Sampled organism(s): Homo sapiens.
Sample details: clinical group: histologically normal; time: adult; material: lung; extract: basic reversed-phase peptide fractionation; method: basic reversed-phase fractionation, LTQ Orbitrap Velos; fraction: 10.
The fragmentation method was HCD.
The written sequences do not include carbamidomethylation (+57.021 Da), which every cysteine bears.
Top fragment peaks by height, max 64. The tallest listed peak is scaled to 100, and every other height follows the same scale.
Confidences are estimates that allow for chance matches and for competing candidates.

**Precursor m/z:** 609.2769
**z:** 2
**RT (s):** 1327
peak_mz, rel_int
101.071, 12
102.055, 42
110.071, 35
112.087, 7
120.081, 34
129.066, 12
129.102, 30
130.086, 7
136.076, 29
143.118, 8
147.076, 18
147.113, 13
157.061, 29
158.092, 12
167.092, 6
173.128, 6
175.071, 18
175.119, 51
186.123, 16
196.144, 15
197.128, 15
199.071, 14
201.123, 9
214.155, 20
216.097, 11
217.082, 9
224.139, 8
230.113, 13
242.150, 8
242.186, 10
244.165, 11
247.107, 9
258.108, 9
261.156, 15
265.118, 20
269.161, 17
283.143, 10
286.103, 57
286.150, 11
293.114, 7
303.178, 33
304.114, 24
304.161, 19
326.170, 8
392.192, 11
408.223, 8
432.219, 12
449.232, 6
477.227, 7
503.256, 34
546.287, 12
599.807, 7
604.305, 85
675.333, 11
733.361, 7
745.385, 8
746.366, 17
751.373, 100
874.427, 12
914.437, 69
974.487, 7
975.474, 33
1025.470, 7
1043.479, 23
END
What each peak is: y1 = 175.12 | y2 = 303.18 | y3 = 432.22 | y4 = 503.26 | y5 = 604.31 | y6 = 751.37 | y7 = 914.44 | y8 = 1043.48 | b2 = 175.07 | b3 = 304.11 | y1-NH3 = 158.09 | y2-NH3 = 286.15 | y6-H2O = 733.36 | y8-H2O = 1025.47 | b2-H2O = 157.06 | b3-H2O = 286.10 | a2 = 147.08 | SE-H2O internal = 199.07 | SE internal = 217.08 | EQ-CO internal = 230.11 | EQ internal = 258.11 | EY-CO internal = 265.12 | EY internal = 293.11 | Imm-Q = 101.07 | Imm-E = 102.06 | Imm-R-NH3 = 112.09 | Imm-F = 120.08 | Imm-Y = 136.08
Match: SSEYFTAEQR
Confidence in the match: 99%
Also possible: none
Modifications: none; Mass error: +2.6 ppm; Intensity explained: 63%; Taxon: Homo sapiens; Observed mass: 1216.539 Da; Order not fixed by the main ion series: none